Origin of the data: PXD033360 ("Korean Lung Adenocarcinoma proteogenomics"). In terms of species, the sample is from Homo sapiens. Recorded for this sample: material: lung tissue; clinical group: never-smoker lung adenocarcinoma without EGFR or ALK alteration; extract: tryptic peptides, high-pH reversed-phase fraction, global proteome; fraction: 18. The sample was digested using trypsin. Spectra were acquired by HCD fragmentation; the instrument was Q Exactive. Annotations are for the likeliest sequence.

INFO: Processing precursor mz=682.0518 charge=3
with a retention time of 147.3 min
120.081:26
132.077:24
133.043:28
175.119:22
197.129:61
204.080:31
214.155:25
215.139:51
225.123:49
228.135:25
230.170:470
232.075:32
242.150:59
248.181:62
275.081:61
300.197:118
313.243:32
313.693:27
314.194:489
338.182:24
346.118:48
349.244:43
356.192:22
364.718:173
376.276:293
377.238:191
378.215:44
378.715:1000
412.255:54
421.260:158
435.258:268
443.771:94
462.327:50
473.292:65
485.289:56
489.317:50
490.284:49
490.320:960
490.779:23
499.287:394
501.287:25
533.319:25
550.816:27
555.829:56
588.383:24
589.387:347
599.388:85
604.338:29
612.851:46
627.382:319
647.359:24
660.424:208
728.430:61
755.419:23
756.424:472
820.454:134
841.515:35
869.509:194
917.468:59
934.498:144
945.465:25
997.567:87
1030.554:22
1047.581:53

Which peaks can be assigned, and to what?
imm F 120.08 | imm C(cam) 133.04 | int. C(+57.02)A-CO 204.08 | int. IQ-CO 214.16 | int. LN 228.14 | intact tag 230.17 | int. C(+57.02)A 232.08 | int. IQ 242.15 | int. NC(+57.02) 275.08 | b3^2 314.19 | int. NC(+57.02)A 346.12 | a1 349.24 | int. QLN 356.19 | y1 376.28 | b1 377.24 | b4^2 378.72 | b5^2 435.26 | a2 462.33 | y2-NH3 473.29 | b6-H2O^2 490.28 | b2 490.32 | b6^2 499.29 | b7^2 555.83 | y3 589.39 | a3 599.39 | b8-NH3^2 604.34 | b8^2 612.85 | b3 627.38 | y4 660.42 | a4 728.43 | b4 756.42 | y5 820.45 | a5 841.52 | b5 869.51 | y6-NH3 917.47 | y6 934.50 | b6 997.57 | y7-NH3 1030.55 | y7 1047.58

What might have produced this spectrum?
(+229.16)-FLHEIQLNC(+57.02)AVNK(+229.16) [99%]

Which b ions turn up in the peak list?
b1, b2, b3, b4, b5, b6, b7 and b8.

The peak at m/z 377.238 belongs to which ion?
The peak at m/z 377.238 comes from b1, that is, the first residue (F), charge 1+.

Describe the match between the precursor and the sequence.
Calculated m/z: 682.0520; error: -0.3 ppm.

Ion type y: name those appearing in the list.
y1, y3, y4, y5, y6 and y7.